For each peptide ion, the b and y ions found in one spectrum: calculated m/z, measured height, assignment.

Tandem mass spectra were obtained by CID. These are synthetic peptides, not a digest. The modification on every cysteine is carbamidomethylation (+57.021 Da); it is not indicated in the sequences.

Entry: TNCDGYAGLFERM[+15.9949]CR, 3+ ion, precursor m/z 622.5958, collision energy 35
216.098 6 b2
376.129 3 b3
457.702 4 y6++
491.155 2 b4
514.244 1 y7++
542.755 12 y8++
548.177 1 b5
578.273 24 y9++
659.805 8 y10++
688.316 36 y11++
745.829 42 y12++
782.277 1 b7
825.845 100 y13++
882.866 4 y14++

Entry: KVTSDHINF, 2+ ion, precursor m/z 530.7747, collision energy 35
166.086 2 y1
228.171 14 b2
280.129 33 y2
329.218 5 b3
334.672 6 b6++
391.214 11 b7++
393.213 7 y3
416.250 2 b4
417.193 5 y7++
448.235 100 b8++
466.727 3 y8++
645.299 3 y5
668.336 36 b6
732.331 9 y6
781.420 77 b7
833.379 45 y7
895.463 3 b8
932.447 28 y8

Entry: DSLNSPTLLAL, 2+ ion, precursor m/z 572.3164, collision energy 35
203.139 31 y2
316.223 15 y3
429.307 8 y4
430.193 31 b4
517.225 62 b5
627.408 100 y6
714.440 38 y7
715.326 23 b7
828.483 38 y8
941.567 85 y9
1012.531 77 b10

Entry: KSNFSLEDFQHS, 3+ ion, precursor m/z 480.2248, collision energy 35
216.134 2 b2
243.109 16 y2
259.622 13 y4++
282.642 10 b5++
317.135 34 y5++
330.177 51 b3
339.184 14 b6++
371.167 26 y3
381.656 27 y6++
403.706 65 b7++
438.198 28 y7++
461.219 44 b8++
518.236 33 y4
534.753 16 b9++
555.249 3 y9++
564.278 38 b5
598.783 25 b10++
612.270 3 y10++
633.263 100 y5
655.786 9 y11++
667.312 30 b11++
677.362 56 b6
762.305 47 y6
806.404 19 b7
875.389 7 y7
921.431 8 b8

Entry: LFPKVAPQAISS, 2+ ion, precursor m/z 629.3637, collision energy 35
193.082 1 y2
261.160 8 b2
306.166 1 y3
377.203 1 y4
441.266 4 b8++
476.784 47 b9++
486.307 3 b4
499.287 80 y10++
505.262 3 y5
533.326 67 b10++
572.822 8 y11++
576.842 83 b11++
585.376 8 b5
602.314 100 y6
656.413 26 b6
673.352 4 y7
772.420 1 y8
881.524 5 b8
952.561 15 b9
997.568 20 y10
1065.646 9 b10

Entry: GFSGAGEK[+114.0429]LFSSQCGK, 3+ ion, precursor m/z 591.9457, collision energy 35
204.134 3 y2
205.097 10 b2
290.131 2 y5++
292.129 7 b3
333.647 6 y6++
364.165 7 y3
407.182 19 y7++
420.188 8 b5
424.698 3 b8++
463.724 8 y8++
477.209 5 b6
481.241 16 b9++
492.223 11 y4
554.775 28 b10++
579.255 20 y5
584.793 3 y9++
598.291 3 b11++
606.252 7 b7
641.807 6 b12++
649.314 3 y10++
666.288 45 y6
677.825 41 y11++
705.836 7 b13++
713.343 20 y12++
741.854 23 y13++
785.851 100 b14++
813.356 27 y7
814.362 11 b15++
848.390 3 b8
858.904 8 y15++
926.440 2 y8
961.474 7 b9
1108.542 2 b10

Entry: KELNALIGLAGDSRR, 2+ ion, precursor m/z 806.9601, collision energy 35
258.145 2 b2
371.229 4 b3
387.714 2 y7++
416.225 1 y8++
418.252 38 y3
485.272 3 b4
512.313 1 b10++
529.309 2 y10++
533.279 2 y4
540.824 2 b11++
556.309 6 b5
564.828 3 y11++
590.300 2 y5
598.338 1 b12++
621.849 6 y12++
641.854 5 b13++
661.338 4 y6
669.393 24 b6
678.391 100 y13++
719.904 4 b14++
742.913 25 y14++
774.422 54 y7
782.477 25 b7
831.443 6 y8
839.499 4 b8
944.527 4 y9
952.583 10 b9
1023.620 11 b10
1057.611 2 y10
1080.641 4 b11
1128.648 3 y11
1195.668 57 b12
1282.700 1 b13
1438.801 17 b14
1484.818 3 y14